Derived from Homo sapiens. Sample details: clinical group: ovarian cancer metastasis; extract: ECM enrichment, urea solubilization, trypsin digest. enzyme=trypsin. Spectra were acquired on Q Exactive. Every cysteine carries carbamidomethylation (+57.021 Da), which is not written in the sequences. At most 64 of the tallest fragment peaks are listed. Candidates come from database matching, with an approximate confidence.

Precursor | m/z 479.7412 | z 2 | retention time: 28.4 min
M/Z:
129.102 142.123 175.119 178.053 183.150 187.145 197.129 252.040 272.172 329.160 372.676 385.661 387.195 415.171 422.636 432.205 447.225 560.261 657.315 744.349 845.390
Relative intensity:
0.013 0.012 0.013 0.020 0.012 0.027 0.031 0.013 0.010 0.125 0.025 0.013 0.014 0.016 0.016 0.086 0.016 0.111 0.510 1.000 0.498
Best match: ITSPQCPR (99%)
PTMs: only the fixed ones | Elemental formula: C39H67N13O13S | Calculated monoisotopic mass: 957.4702 Da | Error: -2.5 ppm | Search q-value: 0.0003 | Species: Homo sapiens | Stretches of unproven order: none
Peak annotations:
mz,ion
175.119,y_1
187.145,a_2
197.129,b_2-H2O
272.172,y_2
329.160,y_5++
372.676,y_6++
432.205,y_3
560.261,y_4
657.315,y_5
744.349,y_6
845.390,y_7